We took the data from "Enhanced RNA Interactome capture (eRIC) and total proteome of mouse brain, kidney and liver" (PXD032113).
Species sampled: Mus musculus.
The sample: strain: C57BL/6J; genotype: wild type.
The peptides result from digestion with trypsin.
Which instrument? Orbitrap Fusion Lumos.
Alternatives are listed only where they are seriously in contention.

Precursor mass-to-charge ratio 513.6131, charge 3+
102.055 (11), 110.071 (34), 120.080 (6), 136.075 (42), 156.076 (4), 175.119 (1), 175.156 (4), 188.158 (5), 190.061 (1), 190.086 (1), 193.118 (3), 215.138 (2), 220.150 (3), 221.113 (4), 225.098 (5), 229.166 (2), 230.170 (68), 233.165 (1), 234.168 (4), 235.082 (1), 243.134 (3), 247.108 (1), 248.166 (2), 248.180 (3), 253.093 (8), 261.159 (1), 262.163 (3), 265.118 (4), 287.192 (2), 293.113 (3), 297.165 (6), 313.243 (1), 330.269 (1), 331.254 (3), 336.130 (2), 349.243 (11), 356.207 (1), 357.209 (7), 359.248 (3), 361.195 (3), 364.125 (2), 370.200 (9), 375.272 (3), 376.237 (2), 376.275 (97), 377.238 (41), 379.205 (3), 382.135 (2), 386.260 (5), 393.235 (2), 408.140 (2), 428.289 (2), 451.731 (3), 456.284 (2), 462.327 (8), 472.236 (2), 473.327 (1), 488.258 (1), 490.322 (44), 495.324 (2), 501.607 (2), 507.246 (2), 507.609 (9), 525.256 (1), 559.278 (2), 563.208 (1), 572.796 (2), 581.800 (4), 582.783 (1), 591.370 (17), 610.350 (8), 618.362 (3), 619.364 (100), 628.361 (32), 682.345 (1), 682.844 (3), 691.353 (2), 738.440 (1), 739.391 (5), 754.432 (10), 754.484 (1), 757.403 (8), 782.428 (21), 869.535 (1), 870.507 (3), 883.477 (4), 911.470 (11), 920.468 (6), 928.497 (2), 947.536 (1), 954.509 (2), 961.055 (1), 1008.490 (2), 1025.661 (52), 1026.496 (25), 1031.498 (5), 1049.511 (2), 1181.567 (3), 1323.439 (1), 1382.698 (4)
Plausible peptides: {"(tmt)-FLEYEDHK(tmt)": 0.99}
Modifications: a TMT 6/10/11-plex tag on the N-terminus and a TMT 6/10/11-plex tag on K8
Formula: C66[13C]8H109N13[15N]2O20
Calculated monoisotopic mass: 1537.8182 Da
Intensity explained: 79%
Bond coverage: 7 of 7
Termini: one end was not made by the enzyme
Residues whose order the peaks leave open: none
Assignments: {"376.275": "y1", "628.361": "y3", "757.403": "y4", "379.205": "y4++", "920.468": "y5", "1049.511": "y6", "525.256": "y6++", "581.800": "y7++", "377.238": "b1", "490.322": "b2", "619.364": "b3", "782.428": "b4", "911.470": "b5", "1026.496": "b6", "359.248": "y1-NH3", "495.324": "y2-H2O", "610.350": "y3-H2O", "739.391": "y4-H2O", "370.200": "y4-H2O++", "451.731": "y5-H2O++", "1031.498": "y6-H2O", "572.796": "y7-H2O++", "1008.490": "b6-H2O", "349.243": "a1", "462.327": "a2", "591.370": "a3", "754.432": "a4", "883.477": "a5", "507.609": "parent-H2O+++", "215.138": "internal-LE-CO", "225.098": "internal-DH-CO", "243.134": "internal-LE", "253.093": "internal-DH", "265.118": "internal-EY-CO", "293.113": "internal-EY", "364.125": "internal-EDH-H2O", "382.135": "internal-EDH", "408.140": "internal-YED", "102.055": "imm(E)", "110.071": "imm(H)", "120.080": "imm(F)", "136.075": "imm(Y)", "230.170": "tag ion"}